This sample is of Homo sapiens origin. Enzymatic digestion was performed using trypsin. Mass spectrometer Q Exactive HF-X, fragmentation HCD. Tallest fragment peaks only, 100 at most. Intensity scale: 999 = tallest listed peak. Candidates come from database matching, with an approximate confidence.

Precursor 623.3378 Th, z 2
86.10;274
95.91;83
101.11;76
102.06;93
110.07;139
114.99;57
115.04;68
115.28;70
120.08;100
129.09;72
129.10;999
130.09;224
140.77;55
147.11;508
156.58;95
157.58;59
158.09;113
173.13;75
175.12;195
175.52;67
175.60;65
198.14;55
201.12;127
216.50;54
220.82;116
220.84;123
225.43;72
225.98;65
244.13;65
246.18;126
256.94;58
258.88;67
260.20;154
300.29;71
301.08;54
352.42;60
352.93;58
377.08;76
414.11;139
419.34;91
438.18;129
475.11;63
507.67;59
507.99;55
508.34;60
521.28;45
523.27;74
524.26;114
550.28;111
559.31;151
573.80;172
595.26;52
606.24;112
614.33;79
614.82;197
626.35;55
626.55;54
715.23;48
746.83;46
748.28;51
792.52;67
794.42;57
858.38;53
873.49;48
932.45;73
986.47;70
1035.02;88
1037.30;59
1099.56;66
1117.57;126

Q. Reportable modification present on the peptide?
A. No.

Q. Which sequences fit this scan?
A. KDENEIEKLK [0.99]

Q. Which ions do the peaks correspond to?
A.
y1-H2O: 129.10
y1: 147.11
imm L/I: 86.10
y1-NH3: 130.09
parent-NH3++: 614.82
y2: 260.20
y9: 1117.57
b9++: 550.28
imm E: 102.06
parent-H2O++: 614.33
a1: 101.11
b8: 986.47
b9: 1099.56
b2: 244.13
b7: 858.38
y7: 873.49

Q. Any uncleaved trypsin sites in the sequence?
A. 2 missed, following K1 and K8.

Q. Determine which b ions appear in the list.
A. b2, b7, b8 and b9.